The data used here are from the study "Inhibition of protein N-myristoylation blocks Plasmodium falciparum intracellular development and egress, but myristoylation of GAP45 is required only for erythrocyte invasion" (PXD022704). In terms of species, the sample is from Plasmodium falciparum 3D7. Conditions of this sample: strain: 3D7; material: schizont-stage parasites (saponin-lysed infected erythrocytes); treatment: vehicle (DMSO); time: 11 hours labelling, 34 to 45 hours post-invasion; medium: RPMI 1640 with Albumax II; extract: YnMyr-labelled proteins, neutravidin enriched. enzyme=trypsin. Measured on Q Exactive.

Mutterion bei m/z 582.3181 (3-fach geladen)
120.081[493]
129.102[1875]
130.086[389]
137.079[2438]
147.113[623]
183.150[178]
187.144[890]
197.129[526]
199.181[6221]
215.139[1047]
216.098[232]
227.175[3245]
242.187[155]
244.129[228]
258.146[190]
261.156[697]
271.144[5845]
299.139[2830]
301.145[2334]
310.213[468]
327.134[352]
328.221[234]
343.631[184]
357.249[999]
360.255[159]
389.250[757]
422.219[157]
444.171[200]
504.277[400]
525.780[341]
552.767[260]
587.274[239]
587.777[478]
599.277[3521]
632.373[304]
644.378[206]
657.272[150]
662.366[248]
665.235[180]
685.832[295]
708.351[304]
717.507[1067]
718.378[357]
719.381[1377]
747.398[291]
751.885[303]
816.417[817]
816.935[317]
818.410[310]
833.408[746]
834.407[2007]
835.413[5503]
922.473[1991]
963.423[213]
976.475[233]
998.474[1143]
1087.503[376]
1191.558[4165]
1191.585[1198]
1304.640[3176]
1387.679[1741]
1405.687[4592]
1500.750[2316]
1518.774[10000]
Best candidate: LLLTLSQNDDKDKNK 99%
Calculated mass: 1743.9367 Da; Intensity explained: 51%; Bonds covered: 12 of 14; Measured neutral mass: 1743.932 Da
Peaks accounted for:
mz,ion
147.113,y(1)
261.156,y(2)
389.250,y(3)
504.277,y(4)
632.373,y(5)
747.398,y(6)
976.475,y(8)
552.767,y(9)^2
1191.558,y(10)
1304.640,y(11)
1405.687,y(12)
1518.774,y(13)
227.175,b(2)
129.102,y(1)-H2O
130.086,y(1)-NH3
244.129,y(2)-NH3
1087.503,y(9)-NH3
587.274,y(10)-H2O^2
1387.679,y(12)-H2O
199.181,a(2)
187.144,internal LT-CO
197.129,internal LT-H2O
215.139,internal LT
216.098,internal SQ
310.213,internal LLT-H2O
328.221,internal LLT